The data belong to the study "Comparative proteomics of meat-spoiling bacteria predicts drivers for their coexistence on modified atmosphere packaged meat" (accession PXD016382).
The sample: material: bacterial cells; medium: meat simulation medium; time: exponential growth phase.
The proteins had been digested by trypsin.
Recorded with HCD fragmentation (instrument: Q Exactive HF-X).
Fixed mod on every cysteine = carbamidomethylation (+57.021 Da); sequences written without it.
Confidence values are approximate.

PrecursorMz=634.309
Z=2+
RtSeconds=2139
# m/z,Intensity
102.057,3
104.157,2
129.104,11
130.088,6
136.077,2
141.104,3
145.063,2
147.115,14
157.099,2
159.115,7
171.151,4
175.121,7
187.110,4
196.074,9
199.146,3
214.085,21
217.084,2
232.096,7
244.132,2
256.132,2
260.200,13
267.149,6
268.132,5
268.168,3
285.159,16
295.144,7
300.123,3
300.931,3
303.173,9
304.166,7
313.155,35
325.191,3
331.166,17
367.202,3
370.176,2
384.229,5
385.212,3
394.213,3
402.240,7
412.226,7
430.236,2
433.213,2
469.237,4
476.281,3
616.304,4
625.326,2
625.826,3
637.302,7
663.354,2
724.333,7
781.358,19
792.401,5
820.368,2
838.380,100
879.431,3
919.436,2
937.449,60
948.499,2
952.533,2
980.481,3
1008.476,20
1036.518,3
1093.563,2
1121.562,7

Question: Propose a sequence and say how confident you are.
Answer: GSSVVGGSGFEER (0.99)

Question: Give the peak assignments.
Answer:
Imm-E	102.06
int VG-CO	129.10
b2	145.06
int VG	157.10
int SV-CO	159.12
int VV-CO	171.15
y1	175.12
int SV	187.11
int VV	199.15
b3-H2O	214.09
b3	232.10
y2	304.17
b4-H2O	313.16
b4	331.17
a5	402.24
b5-H2O	412.23
b5	430.24
y3	433.21
y5	637.30
y6	724.33
y7	781.36
y8-H2O	820.37
y8	838.38
y9-H2O	919.44
y9	937.45
y10	1036.52
Likely co-fragmented peptide: YRTEIESELK, charge 2, m/z 634.34; its peaks: y1 147.12, y2 260.20, y4 476.28, b5 663.35, b6 792.40, b7 879.43, y8 948.50, b8 1008.48, b9 1121.56